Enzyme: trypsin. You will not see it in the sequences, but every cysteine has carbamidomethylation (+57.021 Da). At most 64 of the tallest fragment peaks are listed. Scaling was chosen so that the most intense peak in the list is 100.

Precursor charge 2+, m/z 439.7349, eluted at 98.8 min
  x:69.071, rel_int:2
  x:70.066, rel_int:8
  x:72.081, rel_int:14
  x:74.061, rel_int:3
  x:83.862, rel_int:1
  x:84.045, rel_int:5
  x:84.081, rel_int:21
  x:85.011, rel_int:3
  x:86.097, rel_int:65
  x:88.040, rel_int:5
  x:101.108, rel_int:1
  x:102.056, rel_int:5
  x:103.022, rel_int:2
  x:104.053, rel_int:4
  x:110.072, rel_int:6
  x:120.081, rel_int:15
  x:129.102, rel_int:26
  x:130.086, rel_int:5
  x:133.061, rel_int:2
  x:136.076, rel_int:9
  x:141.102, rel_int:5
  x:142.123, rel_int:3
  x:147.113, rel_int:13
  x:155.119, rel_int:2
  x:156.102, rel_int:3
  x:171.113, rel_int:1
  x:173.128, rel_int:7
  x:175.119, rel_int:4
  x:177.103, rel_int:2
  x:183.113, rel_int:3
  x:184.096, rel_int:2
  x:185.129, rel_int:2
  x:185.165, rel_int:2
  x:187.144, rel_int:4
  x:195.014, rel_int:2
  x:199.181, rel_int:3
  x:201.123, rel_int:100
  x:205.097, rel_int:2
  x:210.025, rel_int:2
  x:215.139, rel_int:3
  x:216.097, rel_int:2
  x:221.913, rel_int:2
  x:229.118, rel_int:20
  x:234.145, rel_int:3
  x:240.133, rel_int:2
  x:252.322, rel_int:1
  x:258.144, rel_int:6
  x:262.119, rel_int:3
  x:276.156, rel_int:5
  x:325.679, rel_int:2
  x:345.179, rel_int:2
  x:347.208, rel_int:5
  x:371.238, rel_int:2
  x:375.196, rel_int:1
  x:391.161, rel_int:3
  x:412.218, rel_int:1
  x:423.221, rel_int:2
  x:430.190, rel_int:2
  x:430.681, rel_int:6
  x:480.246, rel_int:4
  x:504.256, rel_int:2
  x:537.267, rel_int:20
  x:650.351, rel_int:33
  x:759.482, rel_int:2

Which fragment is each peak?
147.113 y(1) +K | 276.156 y(2) +E | 423.221 y(3) +F | 480.246 y(4) +G | 537.267 y(5) +G | 650.351 y(6) +L | 325.679 y(6)^2+ | 229.118 b(2) +DI | 129.102 y(1)-18 | 130.086 y(1)-17 | 258.144 y(2)-18 | 88.040 a(1) | 201.123 a(2) | 171.113 int(LG) | 177.103 int(GF-28) | 205.097 int(GF) | 262.119 int(GGF) | 391.161 int(GGFE) | 84.045 Imm-E-18 | 84.081 Imm-K-17 | 86.097 Imm-L/I | 101.108 Imm-K | 102.056 Imm-E | 120.081 Imm-F

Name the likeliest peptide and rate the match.
DILGGFEK (prob. 99%)